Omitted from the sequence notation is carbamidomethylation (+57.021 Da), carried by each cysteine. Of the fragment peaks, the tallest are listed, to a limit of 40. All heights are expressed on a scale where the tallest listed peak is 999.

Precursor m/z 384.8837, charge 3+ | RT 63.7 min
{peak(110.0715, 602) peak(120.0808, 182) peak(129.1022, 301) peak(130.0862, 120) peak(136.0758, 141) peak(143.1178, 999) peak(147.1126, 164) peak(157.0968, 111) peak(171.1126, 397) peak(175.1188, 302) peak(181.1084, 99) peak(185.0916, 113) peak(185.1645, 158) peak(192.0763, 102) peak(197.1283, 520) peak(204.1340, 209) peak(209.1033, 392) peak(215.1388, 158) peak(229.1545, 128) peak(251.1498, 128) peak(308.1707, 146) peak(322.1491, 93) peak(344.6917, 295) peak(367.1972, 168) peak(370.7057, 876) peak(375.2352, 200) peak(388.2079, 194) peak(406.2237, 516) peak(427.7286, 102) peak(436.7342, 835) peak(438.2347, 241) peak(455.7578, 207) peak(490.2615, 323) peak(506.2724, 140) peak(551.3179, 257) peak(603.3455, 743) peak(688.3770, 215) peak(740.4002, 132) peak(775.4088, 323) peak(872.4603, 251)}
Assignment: ELVAHLDTVR
Probability correct: 99%
Mods: none
Theoretical neutral mass: 1151.6299 Da
Precursor mass error: -0.5 ppm
Backbone bonds with an ion: 7 of 9
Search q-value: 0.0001
Marked peaks:
- y6++, 370.7057
- y5+, 603.3455
- H immonium, 110.0715
- y7++, 406.2237
- y4+, 490.2615
- y1+, 175.1188
- y8++, 455.7578
- y3+, 375.2352
- a2+, 215.1388
- internal-VAH, 308.1707
- y6+, 740.4002

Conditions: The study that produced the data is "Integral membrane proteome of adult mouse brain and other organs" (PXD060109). Organism(s): Mus musculus. Sample conditions: genotype: wild type; material: spleen; extract: integral membrane fraction (carbonate-extracted); time: adult. Digestion of the proteins employed trypsin.